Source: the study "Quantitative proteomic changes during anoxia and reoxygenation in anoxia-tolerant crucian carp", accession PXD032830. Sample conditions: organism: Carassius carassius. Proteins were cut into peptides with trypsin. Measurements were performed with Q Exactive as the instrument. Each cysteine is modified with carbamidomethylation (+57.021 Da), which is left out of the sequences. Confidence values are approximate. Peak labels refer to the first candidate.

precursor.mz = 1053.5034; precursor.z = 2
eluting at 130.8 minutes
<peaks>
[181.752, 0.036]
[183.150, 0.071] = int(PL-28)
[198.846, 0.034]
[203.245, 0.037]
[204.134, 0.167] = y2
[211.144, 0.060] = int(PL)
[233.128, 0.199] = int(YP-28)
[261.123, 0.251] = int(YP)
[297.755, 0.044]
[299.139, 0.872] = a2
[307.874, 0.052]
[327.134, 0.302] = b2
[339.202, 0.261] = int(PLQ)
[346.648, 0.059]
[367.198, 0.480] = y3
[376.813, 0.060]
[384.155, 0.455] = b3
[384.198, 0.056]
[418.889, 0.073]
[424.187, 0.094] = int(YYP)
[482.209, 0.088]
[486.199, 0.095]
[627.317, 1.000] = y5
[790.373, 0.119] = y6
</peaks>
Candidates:
1. YYGIGGGFPLQYYPYYGK - 90%
Formula: C106H136N20O26; Calculated mass: 2104.9935 Da; Intensity explained: 87%; Precursor neutral mass: 2104.992 Da; Order not shown by the fragments: I4-Y12, P14-Y15, G17-K18